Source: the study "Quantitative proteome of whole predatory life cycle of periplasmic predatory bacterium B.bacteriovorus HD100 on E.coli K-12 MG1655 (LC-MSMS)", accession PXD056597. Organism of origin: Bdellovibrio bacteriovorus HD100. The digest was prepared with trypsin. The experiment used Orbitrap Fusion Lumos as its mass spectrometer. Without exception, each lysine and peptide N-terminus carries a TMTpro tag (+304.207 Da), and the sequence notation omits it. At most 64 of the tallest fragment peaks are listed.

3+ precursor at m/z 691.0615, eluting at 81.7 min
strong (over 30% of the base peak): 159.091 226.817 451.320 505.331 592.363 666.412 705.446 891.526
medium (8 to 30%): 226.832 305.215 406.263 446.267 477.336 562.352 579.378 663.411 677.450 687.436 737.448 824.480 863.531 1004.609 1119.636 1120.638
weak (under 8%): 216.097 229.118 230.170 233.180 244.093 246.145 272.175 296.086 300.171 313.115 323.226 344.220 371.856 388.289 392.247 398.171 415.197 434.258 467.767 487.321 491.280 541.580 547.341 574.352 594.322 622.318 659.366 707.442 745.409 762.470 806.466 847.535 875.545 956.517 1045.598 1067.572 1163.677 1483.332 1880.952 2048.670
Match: SISLWLDQSASQK
Estimated confidence: 0.99
Lower-ranked matches: -
Error: +1.0 ppm; Explained intensity: 73%; Species: Bdellovibrio bacteriovorus; Observed mass: 2070.163 Da; Order not fixed by the main ion series: none
Fragment annotation: y1 451.320; y2 579.378; y3 666.412; y4 737.448; y5 824.480; y7 1067.572; b1 392.247; b2 505.331; b3 592.363; b4 705.446; b5 891.526; b6 1004.609; b7 1119.636; y2-NH3 562.352; y5-H2O 806.466; y6-H2O++ 467.767; b2-H2O 487.321; b3-H2O 574.352; b4-H2O 687.436; a2 477.336; a4 677.450; a5 863.531; int(QS) 216.097; int(LD) 229.118; int(DQ) 244.093; int(LW-CO) 272.175; int(LW) 300.171; int(WLD) 415.197; imm. W 159.091; tag ion 305.215; b7 iso1 1120.638